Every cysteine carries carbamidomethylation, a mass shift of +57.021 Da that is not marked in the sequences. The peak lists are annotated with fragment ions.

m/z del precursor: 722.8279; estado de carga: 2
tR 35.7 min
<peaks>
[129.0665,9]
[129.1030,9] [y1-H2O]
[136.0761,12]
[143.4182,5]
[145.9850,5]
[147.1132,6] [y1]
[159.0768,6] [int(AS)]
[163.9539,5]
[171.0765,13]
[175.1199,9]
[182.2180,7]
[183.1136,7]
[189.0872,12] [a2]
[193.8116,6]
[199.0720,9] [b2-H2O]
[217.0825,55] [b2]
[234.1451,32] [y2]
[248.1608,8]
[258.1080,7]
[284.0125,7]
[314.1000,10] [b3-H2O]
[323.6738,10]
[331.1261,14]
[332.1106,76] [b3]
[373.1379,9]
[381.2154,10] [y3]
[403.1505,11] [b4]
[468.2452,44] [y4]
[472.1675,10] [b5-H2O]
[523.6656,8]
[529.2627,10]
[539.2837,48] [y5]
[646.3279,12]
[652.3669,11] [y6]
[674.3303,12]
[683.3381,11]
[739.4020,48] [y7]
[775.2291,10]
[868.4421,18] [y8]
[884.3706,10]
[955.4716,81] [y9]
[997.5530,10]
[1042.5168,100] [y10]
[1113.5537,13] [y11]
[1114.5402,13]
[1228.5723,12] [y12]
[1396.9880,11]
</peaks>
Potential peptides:
  TN[Deamidated]DASSESIASFSK 99%
PTMs: deamidation on N2 | Chemical formula: C59H93N15O27 | Theoretical neutral mass: 1443.6365 Da | Precursor mass error: +3.3 ppm | Bonds covered: 12 of 13 | Protein: STE20-related kinase adapter protein alpha (STRADA, Q7RTN6) | Protein positions: 42-55 | Organism: Homo sapiens | Precursor neutral mass: 1443.641 Da | Order not shown by the fragments: T1-N2

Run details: Organism: Homo sapiens. Cleavage enzyme: trypsin. Fragmentation | HCD.